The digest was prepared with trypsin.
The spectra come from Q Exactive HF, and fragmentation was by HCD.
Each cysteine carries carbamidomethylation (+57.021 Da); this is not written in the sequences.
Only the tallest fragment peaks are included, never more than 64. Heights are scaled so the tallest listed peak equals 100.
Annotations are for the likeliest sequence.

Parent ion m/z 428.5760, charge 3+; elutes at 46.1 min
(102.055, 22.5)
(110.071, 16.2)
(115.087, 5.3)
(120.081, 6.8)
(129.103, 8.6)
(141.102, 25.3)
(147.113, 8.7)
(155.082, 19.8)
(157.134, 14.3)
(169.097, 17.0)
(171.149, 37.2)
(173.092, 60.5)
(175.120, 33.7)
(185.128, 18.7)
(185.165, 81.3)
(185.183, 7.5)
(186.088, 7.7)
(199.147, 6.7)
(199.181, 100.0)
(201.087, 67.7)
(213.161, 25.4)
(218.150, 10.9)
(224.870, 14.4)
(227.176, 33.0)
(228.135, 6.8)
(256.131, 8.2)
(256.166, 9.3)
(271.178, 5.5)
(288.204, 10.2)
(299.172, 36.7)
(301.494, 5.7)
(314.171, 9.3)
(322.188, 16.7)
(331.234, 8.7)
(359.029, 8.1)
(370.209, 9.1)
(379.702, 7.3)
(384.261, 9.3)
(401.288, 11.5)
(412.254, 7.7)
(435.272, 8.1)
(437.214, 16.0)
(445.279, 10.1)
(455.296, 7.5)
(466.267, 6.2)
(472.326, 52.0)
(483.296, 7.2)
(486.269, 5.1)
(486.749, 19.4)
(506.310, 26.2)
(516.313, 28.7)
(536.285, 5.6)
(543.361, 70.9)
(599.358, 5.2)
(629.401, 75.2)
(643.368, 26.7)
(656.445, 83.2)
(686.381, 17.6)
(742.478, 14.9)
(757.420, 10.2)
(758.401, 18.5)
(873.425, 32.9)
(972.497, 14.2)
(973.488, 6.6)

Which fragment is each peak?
{"a2": 185.165, "y1": 175.120, "y7": 873.425, "y5": 643.368, "y4": 506.310, "b2": 213.161, "y8²⁺": 486.749, "y6": 758.401, "y2": 322.188, "Imm-H": 110.071, "y7²⁺": 437.214, "y8": 972.497, "internal VVD": 314.171, "y3": 435.272, "y6²⁺": 379.702, "Imm-F": 120.081, "y9²⁺": 536.285}

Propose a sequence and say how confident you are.
VLVVDDHALFR
P(correct): 99%
Looks chimeric with: LLLANLAK (2+, m/z 428.29): y1 147.113, y2 218.150, b2 227.176, y3 331.234, y4 445.279, y5 516.313, y6 629.401